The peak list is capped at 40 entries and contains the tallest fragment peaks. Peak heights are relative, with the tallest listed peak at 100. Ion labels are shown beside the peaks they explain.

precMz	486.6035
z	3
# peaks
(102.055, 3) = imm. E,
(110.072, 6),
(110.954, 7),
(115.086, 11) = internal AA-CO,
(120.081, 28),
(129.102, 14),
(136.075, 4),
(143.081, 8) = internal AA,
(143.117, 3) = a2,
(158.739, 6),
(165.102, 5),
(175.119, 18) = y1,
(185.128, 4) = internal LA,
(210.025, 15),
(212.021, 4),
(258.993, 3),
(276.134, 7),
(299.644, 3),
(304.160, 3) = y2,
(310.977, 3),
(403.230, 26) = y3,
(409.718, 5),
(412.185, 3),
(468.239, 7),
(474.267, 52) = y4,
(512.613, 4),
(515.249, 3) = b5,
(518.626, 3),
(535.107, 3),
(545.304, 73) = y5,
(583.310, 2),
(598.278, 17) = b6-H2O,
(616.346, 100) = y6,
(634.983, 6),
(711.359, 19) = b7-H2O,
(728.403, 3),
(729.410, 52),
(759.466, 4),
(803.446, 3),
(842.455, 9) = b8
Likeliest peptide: LGESQTLLAAAVER, probability 0.99
Modified residues: none
Elemental formula: C62H108N18O22
Bonds covered: 7 of 13
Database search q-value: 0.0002
From protein: TATA element modulatory factor (TMF1, P82094)
Organism: Homo sapiens
Measured neutral mass: 1456.789 Da

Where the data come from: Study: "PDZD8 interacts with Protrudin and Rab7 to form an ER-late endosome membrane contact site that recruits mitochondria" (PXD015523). The sample analysed here came from Homo sapiens. The sample: strain: HCT116; material: cells; treatment: DSP crosslinking; extract: immunoprecipitation, on-bead tryptic digest. The digesting enzyme was trypsin. Instrument | Q Exactive Plus. Peaks come from MaxQuant's processed lists, in which most multiply charged fragments are given as 1+.